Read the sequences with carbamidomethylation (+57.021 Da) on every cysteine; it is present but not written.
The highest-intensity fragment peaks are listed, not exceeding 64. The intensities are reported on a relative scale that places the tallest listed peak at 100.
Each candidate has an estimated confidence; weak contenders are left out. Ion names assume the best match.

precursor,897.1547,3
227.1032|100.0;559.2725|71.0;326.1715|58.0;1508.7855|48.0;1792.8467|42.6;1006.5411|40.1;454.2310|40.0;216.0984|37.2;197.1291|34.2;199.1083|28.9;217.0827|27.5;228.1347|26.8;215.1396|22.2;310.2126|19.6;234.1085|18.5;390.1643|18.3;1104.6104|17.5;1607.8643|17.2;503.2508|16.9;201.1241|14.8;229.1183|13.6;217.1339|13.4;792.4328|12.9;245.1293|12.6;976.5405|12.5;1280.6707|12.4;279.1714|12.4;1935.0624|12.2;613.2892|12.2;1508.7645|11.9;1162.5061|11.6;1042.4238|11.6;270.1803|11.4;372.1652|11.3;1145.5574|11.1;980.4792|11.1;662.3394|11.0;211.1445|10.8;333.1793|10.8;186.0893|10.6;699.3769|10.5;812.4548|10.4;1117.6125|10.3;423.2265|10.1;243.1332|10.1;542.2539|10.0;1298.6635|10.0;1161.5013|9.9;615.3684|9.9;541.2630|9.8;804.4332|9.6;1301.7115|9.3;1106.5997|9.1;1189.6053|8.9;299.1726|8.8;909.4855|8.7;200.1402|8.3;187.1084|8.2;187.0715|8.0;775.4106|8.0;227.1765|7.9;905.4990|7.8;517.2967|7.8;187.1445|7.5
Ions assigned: 234.11 is y2 +QS; 333.18 is y3 +V; 559.27 is y5 +PE; 215.14 is b2 +LT; 1607.86 is b14; 804.43 is b14²⁺; 1935.06 is b17 +IDV; 216.10 is y2-H2O; 217.08 is y2-NH3; 541.26 is y5-H2O; 542.25 is y5-NH3; 197.13 is b2-H2O; 310.21 is b3-H2O; 699.38 is b6-H2O; 812.45 is b7-H2O; 909.49 is b16-H2O²⁺; 187.14 is a2; 326.17 is int VPE; 390.16 is int PEY; 423.23 is int PVPE; 454.23 is int PEVQ; 503.25 is int LPEY
Suggested sequence: LTLPEYLPPHAVIYIDVPVPEVQS, 0.90
Error: +0.3 ppm; Bonds covered: 6 of 23; Protein match: NADH dehydrogenase [ubiquinone] 1 alpha subcomplex subunit 10, mitochondrial (Ndufa10, Q99LC3); Taxon: Mus musculus; Order not fixed by the main ion series: L1-T2, L3-Y14, I15-V17, P18-V19, P20-E21, Q23-S24

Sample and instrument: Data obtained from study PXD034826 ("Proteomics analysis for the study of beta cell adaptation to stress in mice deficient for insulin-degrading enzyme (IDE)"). Sample from Mus musculus. Sample conditions: strain: NOD; material: pancreatic islets. Digestion of the proteins employed trypsin. The instrument used was timsTOF. The software merged each recognised isotope cluster into one peak at charge 1.